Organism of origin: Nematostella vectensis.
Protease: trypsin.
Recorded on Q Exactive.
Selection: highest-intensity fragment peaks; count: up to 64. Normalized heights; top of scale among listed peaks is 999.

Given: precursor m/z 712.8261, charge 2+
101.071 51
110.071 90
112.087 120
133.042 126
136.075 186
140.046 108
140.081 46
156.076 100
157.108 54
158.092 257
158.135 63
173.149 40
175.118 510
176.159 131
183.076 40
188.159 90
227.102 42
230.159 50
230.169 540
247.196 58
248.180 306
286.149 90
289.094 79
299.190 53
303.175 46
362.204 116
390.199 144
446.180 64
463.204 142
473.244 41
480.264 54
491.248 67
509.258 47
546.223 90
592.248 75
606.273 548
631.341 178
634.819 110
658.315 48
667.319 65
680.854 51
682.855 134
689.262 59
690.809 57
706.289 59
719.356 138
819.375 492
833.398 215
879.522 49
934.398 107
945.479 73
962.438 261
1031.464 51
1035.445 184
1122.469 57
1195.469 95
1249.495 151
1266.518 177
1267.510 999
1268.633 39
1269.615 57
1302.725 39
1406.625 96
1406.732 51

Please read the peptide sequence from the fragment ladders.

The precursor m/z of 712.8261 at charge 2+ translates to a neutral mass of 1423.638 Da.

y ions: C-terminus first, starting mass water plus a proton (19.018):
y1 175.118: +156.100 = R
y2 303.175: +128.057 = Q
y3 463.204: +160.029 = C(+57.02)
y4 592.248: +129.044 = E
y5 706.289: +114.041 = N
y6 819.375: +113.086 = L/I
y7 934.398: +115.023 = D
y8 1035.445: +101.047 = T
From the final y ion to the full peptide (MH+): 389.20 = C(+57.02) with the terminal +229.16

b series | from N-terminus | start H+ (1.007):
b1 390.199: +389.192 = C(+57.02) with the terminal +229.16
b2 491.248: +101.049 = T
b3 606.273: +115.025 = D
b4 719.356: +113.083 = L/I
b5 833.398: +114.042 = N
b6 962.438: +129.040 = E
b7 1122.469: +160.031 = C(+57.02)
(MH+ - H2O) less the final b ion: 284.17 = a mass that would fit Q + R

The matched peptide is [+229.1629]-C[+57.0215]TDINEC[+57.0215]QR, calculated mass 1423.639 Da. The mass differences alone cannot distinguish L from I.

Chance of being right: 0.99
Assigned peaks: 606.27 b3, 230.17 cleaved tag, 175.12 y1, 819.38 y6, 962.44 b6, 158.09 y1-NH3, 833.40 b5, 1035.45 y8, 390.20 b1, 463.20 y3, 719.36 b4, 133.04 immonium C(cam), 112.09 immonium R-NH3, 362.20 a1, 934.40 y7, 286.15 y2-NH3, 289.09 C[+57.0215]Q internal, 592.25 y4, 491.25 b2, 446.18 y3-NH3, 689.26 y5-NH3, 706.29 y5, 1122.47 b7, 157.11 y1-H2O, 101.07 immonium Q, 303.18 y2